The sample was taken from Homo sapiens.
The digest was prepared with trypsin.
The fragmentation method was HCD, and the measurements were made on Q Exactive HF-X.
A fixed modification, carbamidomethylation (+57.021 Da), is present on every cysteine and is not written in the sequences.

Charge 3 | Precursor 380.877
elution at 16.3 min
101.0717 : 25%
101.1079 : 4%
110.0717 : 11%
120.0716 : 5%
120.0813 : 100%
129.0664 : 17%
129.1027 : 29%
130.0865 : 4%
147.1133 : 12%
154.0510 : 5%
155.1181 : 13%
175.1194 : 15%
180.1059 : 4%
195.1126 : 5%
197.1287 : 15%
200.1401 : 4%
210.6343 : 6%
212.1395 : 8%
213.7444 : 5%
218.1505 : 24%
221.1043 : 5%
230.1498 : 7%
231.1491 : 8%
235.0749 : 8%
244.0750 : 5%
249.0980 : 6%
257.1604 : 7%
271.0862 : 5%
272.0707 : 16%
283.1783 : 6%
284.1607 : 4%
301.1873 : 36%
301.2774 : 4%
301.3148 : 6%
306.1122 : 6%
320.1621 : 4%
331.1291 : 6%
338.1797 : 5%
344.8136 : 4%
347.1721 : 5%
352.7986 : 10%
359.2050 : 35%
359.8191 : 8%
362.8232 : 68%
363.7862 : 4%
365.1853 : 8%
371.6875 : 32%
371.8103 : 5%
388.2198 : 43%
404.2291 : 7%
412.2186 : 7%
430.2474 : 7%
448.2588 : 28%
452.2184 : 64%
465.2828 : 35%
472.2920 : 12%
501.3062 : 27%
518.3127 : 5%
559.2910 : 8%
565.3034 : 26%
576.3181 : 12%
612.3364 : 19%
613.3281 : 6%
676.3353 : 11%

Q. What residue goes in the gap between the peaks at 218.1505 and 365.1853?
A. The spacing comes out at 147.0348. That corresponds to methionine (M) with oxidation, residue mass 147.0354.

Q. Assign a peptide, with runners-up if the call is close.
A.
#1 KTAFQISM(+15.99)AK, 0.99

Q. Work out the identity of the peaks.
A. 147.1133: y1; 218.1505: y2; 365.1853: y3; 452.2184: y4; 565.3034: y5; 230.1498: b2; 301.1873: b3; 448.2588: b4; 576.3181: b5; 129.1027: y1-H2O; 130.0865: y1-NH3; 200.1401: y2-H2O; 388.2198: y4-CH4SO; 501.3062: y5-CH4SO; 676.3353: y6-NH3; 338.1797: y6-H2O(2+); 212.1395: b2-H2O; 283.1783: b3-H2O; 284.1607: b3-NH3; 430.2474: b4-H2O; 559.2910: b5-NH3; 101.1079: a1; 306.1122: SM(+15.99)A internal; 320.1621: TAF internal; 347.1721: AFQ internal; 101.0717: imm Q; 120.0813: imm F